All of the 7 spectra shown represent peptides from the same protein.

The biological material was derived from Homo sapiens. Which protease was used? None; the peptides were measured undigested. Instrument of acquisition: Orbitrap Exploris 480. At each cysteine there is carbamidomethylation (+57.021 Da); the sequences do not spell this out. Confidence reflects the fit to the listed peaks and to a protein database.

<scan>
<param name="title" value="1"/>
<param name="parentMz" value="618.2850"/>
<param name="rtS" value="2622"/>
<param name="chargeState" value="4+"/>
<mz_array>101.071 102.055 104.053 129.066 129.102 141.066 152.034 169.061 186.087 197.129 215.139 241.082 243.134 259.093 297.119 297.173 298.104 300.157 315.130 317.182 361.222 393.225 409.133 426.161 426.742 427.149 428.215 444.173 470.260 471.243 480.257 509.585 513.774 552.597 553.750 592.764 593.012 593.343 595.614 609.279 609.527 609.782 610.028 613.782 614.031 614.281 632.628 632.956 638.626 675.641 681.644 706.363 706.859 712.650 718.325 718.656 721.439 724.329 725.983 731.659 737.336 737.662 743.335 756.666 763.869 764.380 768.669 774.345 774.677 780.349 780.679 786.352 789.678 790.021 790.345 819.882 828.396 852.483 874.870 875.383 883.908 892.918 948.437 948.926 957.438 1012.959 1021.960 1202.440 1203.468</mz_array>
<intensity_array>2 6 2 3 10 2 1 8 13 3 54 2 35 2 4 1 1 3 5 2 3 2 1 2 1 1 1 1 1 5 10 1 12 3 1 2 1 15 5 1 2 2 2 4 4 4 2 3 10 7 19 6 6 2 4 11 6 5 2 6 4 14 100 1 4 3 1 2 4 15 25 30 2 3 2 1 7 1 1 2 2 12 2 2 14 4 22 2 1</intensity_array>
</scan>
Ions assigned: Imm-Q = 101.071 | Imm-E = 102.055 | Imm-M = 104.053 | int GQ = 186.087 | a2 = 215.139 | int EE-H2O = 241.082 | b2 = 243.134 | int EE = 259.093 | int EGQ-H2O = 297.119 | y5++ = 297.173 | b3 = 300.157 | int EGQ = 315.130 | y6++ = 361.222 | y3 = 393.225 | y7++ = 426.742 | b4 = 428.215 | int EGQE = 444.173 | y8++ = 470.260 | y12+++ = 471.243 | y4 = 480.257 | y13+++ = 509.585 | y9++ = 513.774 | y14+++ = 552.597 | y5 = 593.343 | y15+++ = 595.614 | prec-H2O++++ = 613.782 | prec-NH3++++ = 614.031 | prec-NH3++++ M+1 = 614.281 | y16+++ = 638.626 | y17+++ = 681.644 | y12++ = 706.363 | y12++ M+1 = 706.859 | y6 = 721.439 | y18+++ = 724.329 | y19+++ = 743.335 | y13++ = 763.869 | y20+++ = 786.352 | y14-NH3++ = 819.882 | y14++ = 828.396 | y7 = 852.483 | y15-H2O++ = 883.908 | y15++ = 892.918 | y16-H2O++ = 948.437 | y16-NH3++ = 948.926 | y16++ = 957.438 | y17-H2O++ = 1012.959 | y17++ = 1021.960
Proposed peptides:
* LEGQEEEEDNRDSSMKLSFRA [confident]

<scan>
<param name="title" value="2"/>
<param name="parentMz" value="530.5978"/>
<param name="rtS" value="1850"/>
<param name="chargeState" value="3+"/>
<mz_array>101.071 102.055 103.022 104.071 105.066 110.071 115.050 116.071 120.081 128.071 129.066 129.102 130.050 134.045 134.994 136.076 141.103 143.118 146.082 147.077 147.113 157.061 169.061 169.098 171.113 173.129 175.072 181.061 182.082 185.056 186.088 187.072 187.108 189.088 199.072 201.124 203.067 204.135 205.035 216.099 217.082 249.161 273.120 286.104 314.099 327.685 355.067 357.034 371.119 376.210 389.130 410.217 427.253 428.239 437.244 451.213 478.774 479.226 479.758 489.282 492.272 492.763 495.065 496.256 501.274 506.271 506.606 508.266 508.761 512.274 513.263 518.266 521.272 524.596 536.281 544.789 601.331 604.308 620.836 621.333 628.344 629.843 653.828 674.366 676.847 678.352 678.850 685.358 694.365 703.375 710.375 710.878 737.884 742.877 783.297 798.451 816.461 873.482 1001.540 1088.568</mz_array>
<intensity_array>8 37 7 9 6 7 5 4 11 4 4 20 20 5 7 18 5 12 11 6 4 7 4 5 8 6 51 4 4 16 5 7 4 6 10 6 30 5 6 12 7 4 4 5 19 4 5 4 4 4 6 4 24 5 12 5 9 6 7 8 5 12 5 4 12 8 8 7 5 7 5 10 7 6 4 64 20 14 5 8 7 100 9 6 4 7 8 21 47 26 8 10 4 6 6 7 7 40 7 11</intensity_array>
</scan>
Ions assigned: Imm-Q = 101.071 | Imm-E = 102.055 | int GL-CO = 143.118 | int EG-H2O = 169.061 | int GL = 171.113 | int LS-CO = 173.129 | a2 = 175.072 | b2-H2O = 185.056 | int QG = 186.088 | int EG = 187.072 | y2-NH3 = 187.108 | int SE-CO = 189.088 | int SE-H2O = 199.072 | int LS = 201.124 | b2 = 203.067 | y2 = 204.135 | int SQ = 216.099 | int SE = 217.082 | int SQG = 273.120 | b3-H2O = 314.099 | b4-H2O = 371.119 | b4 = 389.130 | y8-H2O++ = 428.239 | y8++ = 437.244 | y4 = 489.282 | y9-H2O++ = 492.272 | y9-NH3++ = 492.763 | y9++ = 501.274 | prec-H2O+++ = 524.596 | y10-NH3++ = 536.281 | y10++ = 544.789 | y11++ = 601.331 | y5 = 604.308 | y12-H2O++ = 620.836 | y12-NH3++ = 621.333 | y12++ = 629.843 | y6-H2O = 685.358 | y13++ = 694.365 | y6 = 703.375 | y14++ = 737.884 | y7-H2O = 798.451 | y7 = 816.461 | y8 = 873.482 | y9 = 1001.540 | y10 = 1088.568
Proposed peptides:
* DSEGLSQGLVDREKG [confident]

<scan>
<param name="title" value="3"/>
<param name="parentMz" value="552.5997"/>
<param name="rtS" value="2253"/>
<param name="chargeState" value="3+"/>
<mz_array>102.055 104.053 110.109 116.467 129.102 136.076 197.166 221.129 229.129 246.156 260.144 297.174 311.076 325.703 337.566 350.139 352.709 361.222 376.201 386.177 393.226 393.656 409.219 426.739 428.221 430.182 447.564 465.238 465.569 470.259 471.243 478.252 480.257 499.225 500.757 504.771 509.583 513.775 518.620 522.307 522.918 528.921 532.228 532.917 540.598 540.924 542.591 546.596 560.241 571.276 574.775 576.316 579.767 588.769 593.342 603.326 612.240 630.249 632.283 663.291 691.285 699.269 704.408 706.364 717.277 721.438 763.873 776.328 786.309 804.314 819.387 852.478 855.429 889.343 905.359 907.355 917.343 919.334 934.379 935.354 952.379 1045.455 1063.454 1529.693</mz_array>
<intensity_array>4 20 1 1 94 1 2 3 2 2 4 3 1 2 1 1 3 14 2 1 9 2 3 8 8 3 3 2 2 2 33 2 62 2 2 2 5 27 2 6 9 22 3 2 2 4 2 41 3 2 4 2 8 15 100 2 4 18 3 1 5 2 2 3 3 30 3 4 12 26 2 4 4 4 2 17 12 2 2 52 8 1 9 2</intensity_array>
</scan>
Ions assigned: a1 = 102.055 | Imm-M = 104.053 | y2-NH3 = 229.129 | y2 = 246.156 | int MK = 260.144 | y5++ = 297.174 | b6-H2O++ = 350.139 | y6-NH3++ = 352.709 | y6++ = 361.222 | y3-NH3 = 376.201 | int DNR = 386.177 | y3 = 393.226 | b7-H2O++ = 393.656 | y7++ = 426.739 | y8++ = 470.259 | y12+++ = 471.243 | y4 = 480.257 | y9-H2O++ = 504.771 | y13+++ = 509.583 | y9++ = 513.775 | b9++ = 532.228 | prec-H2O+++ = 546.596 | y5-NH3 = 576.316 | b10-H2O++ = 579.767 | b10++ = 588.769 | y5 = 593.342 | b5-H2O = 612.240 | b5 = 630.249 | b11++ = 632.283 | b6-H2O = 699.269 | y6-NH3 = 704.408 | y12++ = 706.364 | b6 = 717.277 | y6 = 721.438 | y13++ = 763.873 | b7-H2O = 786.309 | b7 = 804.314 | y7 = 852.478 | a8 = 907.355 | b8-H2O = 917.343 | b8 = 935.354 | b9 = 1063.454
Proposed peptides:
* EDNRDSSMKLSFRA [confident]

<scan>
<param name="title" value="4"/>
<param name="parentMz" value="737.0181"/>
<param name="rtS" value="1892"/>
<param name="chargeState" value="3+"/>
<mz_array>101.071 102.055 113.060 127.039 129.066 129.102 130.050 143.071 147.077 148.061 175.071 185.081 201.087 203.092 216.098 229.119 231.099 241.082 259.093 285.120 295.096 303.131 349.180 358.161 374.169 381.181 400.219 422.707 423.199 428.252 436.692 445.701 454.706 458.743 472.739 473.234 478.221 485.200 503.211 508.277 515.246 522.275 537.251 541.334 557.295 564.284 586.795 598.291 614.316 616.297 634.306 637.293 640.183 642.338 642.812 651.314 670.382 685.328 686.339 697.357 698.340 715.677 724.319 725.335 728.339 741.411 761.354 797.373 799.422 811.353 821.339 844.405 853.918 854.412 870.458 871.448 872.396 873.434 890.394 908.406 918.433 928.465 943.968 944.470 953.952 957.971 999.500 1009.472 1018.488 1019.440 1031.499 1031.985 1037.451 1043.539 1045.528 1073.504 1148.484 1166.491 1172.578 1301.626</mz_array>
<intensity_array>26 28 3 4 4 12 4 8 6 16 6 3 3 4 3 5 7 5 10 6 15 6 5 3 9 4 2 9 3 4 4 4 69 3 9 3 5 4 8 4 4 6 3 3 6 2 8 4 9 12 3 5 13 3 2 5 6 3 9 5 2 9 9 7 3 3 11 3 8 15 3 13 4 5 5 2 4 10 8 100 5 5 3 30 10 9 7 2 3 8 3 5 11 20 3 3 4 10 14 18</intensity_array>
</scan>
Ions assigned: Imm-Q = 101.071 | Imm-E = 102.055 | y1-H2O = 130.050 | a2 = 147.077 | y1 = 148.061 | b2 = 175.071 | int AE = 201.087 | int SQ = 216.098 | int VE = 229.119 | y2-CH4SO = 231.099 | int EE-H2O = 241.082 | int EE = 259.093 | b3-H2O = 285.120 | y2 = 295.096 | b3 = 303.131 | int VEE = 358.161 | b4 = 374.169 | int PSSK = 400.219 | y8-CH4SO++ = 422.707 | int KEAV = 428.252 | y8-H2O++ = 445.701 | y8++ = 454.706 | b9++ = 472.739 | b5-H2O = 485.200 | b5 = 503.211 | int PSSKD = 515.246 | b10++ = 522.275 | b11++ = 586.795 | int PSSKDV = 614.316 | b6 = 616.297 | y5 = 637.293 | b12++ = 651.314 | prec-CH4SO+++ = 715.677 | y6 = 724.319 | y14++ = 797.373 | y7 = 811.353 | y8-CH4SO = 844.405 | y15++ = 853.918 | b8 = 873.434 | y8-H2O = 890.394 | y8 = 908.406 | y16++ = 918.433 | b9 = 944.470 | y17++ = 953.952 | b18++ = 957.971 | y18-NH3++ = 1009.472 | y9-H2O = 1019.440 | y9 = 1037.451 | b10 = 1043.539 | y10-H2O = 1148.484 | y10 = 1166.491 | b11 = 1172.578 | b12 = 1301.626
Proposed peptides:
* SSQAELKEAVEEPSSKDVM[Oxidation]E [confident]

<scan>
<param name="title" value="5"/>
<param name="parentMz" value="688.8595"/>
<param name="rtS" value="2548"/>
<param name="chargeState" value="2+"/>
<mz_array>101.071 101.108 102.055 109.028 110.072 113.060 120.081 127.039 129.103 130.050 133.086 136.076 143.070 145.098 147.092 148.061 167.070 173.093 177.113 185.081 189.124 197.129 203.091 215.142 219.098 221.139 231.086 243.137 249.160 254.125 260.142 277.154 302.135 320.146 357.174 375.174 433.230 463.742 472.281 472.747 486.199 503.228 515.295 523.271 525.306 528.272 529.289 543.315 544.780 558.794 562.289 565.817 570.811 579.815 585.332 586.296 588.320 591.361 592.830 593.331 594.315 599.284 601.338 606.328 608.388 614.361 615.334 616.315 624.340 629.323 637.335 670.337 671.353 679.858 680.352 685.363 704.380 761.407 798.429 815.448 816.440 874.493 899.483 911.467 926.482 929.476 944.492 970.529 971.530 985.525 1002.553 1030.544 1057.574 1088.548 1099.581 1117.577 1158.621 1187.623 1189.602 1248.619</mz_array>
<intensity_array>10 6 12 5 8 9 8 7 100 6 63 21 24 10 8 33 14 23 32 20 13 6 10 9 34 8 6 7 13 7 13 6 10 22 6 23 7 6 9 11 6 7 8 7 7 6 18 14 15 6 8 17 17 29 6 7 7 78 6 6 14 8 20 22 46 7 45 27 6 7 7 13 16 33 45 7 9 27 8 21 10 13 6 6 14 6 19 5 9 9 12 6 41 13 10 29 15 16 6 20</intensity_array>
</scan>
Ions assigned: Imm-Q = 101.071 | a1 = 101.108 | Imm-E = 102.055 | y1-H2O = 130.050 | int TA-CO = 145.098 | y1 = 148.061 | int TA = 173.093 | y2 = 219.098 | int EL = 243.137 | b2 = 260.142 | y3-H2O = 302.135 | y3 = 320.146 | b3 = 375.174 | y4 = 433.230 | b8-H2O++ = 463.742 | int KELT = 472.281 | b8++ = 472.747 | b4-NH3 = 486.199 | b4 = 503.228 | b9++ = 529.289 | b10-H2O++ = 570.811 | b10++ = 579.815 | a5 = 588.320 | b5-NH3 = 599.284 | b11-H2O++ = 606.328 | b11++ = 615.334 | b5 = 616.315 | prec-H2O++ = 679.858 | prec-NH3++ = 680.352 | y7 = 761.407 | b7 = 815.448 | y8 = 874.493 | b8-H2O = 926.482 | b8 = 944.492 | y9-NH3 = 985.525 | y9 = 1002.553 | b9 = 1057.574 | y10 = 1117.577 | b10 = 1158.621 | y11 = 1248.619
Proposed peptides:
* KMDQLAKELTAE [confident]

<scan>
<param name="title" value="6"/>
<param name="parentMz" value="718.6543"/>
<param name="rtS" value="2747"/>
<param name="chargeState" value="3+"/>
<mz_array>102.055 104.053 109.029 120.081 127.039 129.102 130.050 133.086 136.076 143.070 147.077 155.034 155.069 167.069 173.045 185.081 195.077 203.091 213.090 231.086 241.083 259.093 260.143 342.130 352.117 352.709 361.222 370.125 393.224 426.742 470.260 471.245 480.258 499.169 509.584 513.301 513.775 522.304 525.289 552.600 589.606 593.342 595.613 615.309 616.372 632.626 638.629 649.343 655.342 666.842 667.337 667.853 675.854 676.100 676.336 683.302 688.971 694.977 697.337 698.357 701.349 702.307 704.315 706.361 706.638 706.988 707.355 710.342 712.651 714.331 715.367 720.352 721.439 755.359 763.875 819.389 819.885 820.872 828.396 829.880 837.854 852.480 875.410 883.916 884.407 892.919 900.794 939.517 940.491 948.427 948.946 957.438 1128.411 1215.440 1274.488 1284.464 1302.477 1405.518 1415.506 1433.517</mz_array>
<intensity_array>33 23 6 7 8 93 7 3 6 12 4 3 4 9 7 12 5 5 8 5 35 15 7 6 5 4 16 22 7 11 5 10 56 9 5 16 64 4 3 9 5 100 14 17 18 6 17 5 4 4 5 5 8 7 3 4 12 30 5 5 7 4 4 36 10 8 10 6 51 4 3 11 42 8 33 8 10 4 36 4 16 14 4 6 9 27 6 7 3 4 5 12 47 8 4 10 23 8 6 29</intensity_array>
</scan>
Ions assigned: Imm-E = 102.055 | Imm-M = 104.053 | Imm-F = 120.081 | a2 = 213.090 | b2 = 241.083 | int EE = 259.093 | int MK = 260.143 | a3 = 342.130 | b3-H2O = 352.117 | y6-NH3++ = 352.709 | y6++ = 361.222 | b3 = 370.125 | y3 = 393.224 | y7++ = 426.742 | y8++ = 470.260 | y4 = 480.258 | b4 = 499.169 | y9++ = 513.775 | y5 = 593.342 | y15+++ = 595.613 | y16+++ = 638.629 | y11++ = 649.343 | y12++ = 706.361 | prec-H2O+++ = 712.651 | y6 = 721.439 | y13-NH3++ = 755.359 | y13++ = 763.875 | y14-H2O++ = 819.389 | y14-NH3++ = 819.885 | y14++ = 828.396 | b14++ = 837.854 | y7 = 852.480 | y15-H2O++ = 883.916 | y15-NH3++ = 884.407 | y15++ = 892.919 | y8 = 939.517 | y16-H2O++ = 948.427 | y16++ = 957.438 | b9 = 1128.411 | b10 = 1215.440 | a11 = 1274.488 | b11-H2O = 1284.464 | b11 = 1302.477 | a12 = 1405.518 | b12-H2O = 1415.506 | b12 = 1433.517
Proposed peptides:
* [Gln->pyro-Glu]-QEEEEDNRDSSMKLSFRA [confident]

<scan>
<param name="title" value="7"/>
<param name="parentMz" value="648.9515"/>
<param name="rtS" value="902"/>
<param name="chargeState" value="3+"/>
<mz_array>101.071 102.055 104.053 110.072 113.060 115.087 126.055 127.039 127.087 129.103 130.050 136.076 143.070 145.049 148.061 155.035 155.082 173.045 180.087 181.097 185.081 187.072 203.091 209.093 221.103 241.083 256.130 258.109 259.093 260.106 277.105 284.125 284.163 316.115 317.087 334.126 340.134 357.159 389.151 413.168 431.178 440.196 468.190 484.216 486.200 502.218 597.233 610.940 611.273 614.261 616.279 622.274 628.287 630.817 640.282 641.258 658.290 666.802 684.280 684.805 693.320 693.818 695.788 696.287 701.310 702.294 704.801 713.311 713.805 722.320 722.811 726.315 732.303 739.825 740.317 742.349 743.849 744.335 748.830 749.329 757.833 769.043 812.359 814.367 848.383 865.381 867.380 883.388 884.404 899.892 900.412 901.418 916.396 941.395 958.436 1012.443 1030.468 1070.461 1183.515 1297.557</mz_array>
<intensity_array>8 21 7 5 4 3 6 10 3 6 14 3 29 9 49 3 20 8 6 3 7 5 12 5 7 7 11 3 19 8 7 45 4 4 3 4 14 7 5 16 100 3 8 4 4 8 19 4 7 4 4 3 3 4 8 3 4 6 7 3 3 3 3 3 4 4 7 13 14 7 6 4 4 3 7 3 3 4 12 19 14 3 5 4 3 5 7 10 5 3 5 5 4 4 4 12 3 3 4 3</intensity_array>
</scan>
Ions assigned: Imm-Q = 101.071 | a1 = 102.055 | Imm-M = 104.053 | int PG-CO = 127.087 | y1-H2O = 130.050 | y1 = 148.061 | int PG = 155.082 | int EG = 187.072 | b2-H2O = 209.093 | int QE = 258.109 | y2-H2O = 259.093 | int MQ = 260.106 | y2 = 277.105 | int PGE = 284.125 | y3-H2O = 316.115 | y3 = 334.126 | b3-H2O = 340.134 | int PMQ = 357.159 | int MQE = 389.151 | y4-H2O = 413.168 | y4 = 431.178 | b4-H2O = 468.190 | y5-H2O = 484.216 | b4 = 486.200 | y5 = 502.218 | b5-H2O = 597.233 | y12++ = 622.274 | b12++ = 658.290 | b6-H2O = 684.280 | b6 = 702.294 | b13-H2O++ = 713.311 | b13-NH3++ = 713.805 | b13++ = 722.320 | y7-H2O = 726.315 | y7 = 744.335 | b14-H2O++ = 748.830 | b14-NH3++ = 749.329 | b14++ = 757.833 | b7-H2O = 812.359 | b8-H2O = 883.388 | b8-NH3 = 884.404 | y17-NH3++ = 899.892 | b8 = 901.418 | b9-H2O = 1012.443 | b9 = 1030.468 | b10-NH3 = 1070.461 | b11-H2O = 1183.515 | b12-H2O = 1297.557
Proposed peptides:
* EPMQESKAEGNNQAPGEE [confident]

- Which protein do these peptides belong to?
  Chromogranin-A (CHGA, P10645).

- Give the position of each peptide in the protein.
  SSQAELKEAVEEPSSKDVME (112-131), EPMQESKAEGNNQAPGEE (156-173), DSEGLSQGLVDREKG (202-216), KMDQLAKELTAE (344-355), LEGQEEEEDNRDSSMKLSFRA (358-378), QEEEEDNRDSSMKLSFRA (361-378), EDNRDSSMKLSFRA (365-378).

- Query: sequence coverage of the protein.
  The peptides include 86 of the 457 residues of the protein (19%).